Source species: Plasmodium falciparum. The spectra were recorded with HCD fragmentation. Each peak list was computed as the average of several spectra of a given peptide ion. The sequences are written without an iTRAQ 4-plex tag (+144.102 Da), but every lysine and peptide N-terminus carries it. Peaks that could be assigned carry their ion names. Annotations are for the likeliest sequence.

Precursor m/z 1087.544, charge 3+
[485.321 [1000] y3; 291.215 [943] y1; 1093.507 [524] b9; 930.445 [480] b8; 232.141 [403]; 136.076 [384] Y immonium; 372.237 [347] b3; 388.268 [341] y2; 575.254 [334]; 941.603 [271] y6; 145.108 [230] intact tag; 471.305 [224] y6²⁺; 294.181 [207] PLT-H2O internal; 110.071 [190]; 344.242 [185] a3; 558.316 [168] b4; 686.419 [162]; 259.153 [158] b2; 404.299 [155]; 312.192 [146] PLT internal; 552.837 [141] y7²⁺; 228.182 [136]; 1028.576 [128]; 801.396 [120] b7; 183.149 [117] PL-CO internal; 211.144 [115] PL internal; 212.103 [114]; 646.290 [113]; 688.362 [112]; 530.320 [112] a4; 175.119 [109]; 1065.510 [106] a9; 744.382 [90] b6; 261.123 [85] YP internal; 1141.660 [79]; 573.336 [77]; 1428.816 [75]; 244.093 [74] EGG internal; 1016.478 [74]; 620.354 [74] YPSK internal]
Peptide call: GGLWEGGEYPLTMEFTEDYPSKPPK
Estimated probability: 99%
Elemental formula: C142[13C]9H222N31[15N]3O44S
Calculated mass: 3259.6113 Da
Backbone bonds with an ion: 12 of 24
Residues whose order the peaks leave open: G1-G2, E5-G6, P10-D18, P20-K22